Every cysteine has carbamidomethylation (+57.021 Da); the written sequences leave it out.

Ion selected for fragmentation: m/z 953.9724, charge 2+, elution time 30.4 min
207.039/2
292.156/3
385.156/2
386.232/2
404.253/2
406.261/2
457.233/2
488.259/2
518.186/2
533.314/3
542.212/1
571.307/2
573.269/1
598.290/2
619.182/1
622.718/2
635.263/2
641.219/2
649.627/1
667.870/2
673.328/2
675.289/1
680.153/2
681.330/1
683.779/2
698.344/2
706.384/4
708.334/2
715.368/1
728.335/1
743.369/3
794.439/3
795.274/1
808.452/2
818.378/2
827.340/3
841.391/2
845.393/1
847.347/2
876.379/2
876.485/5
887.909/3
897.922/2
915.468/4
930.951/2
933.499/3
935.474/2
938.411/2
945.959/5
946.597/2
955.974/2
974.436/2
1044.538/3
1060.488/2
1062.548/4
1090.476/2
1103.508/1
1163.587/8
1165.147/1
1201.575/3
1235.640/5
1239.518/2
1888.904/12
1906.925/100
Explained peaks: 404.253 = y4; 706.384 = y7 +SSQ; 876.485 = y9 +AV; 933.499 = y10 +G; 1062.548 = y11 +E; 1163.587 = y12 +T; 457.233 = b4; 845.393 = b8; 974.436 = b9 +E; 1201.575 = b12 +GAV; 1044.538 = y11-H2O; 1906.925 = p
Proposed peptide: ILDDN(deam)TATEGAVSSQLSGK
Confidence: likely
Alternatives: ILDDNTATEGAVSSQLSGK with an M+1 precursor (long shot)
The extra dalton could be deamidation or an isotope peak.
Organism: Flavobacterium johnsoniae

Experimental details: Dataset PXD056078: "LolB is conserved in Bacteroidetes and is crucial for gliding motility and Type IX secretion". Sample source (organism): Flavobacterium johnsoniae. The sample was digested using trypsin. Run on timsTOF Pro.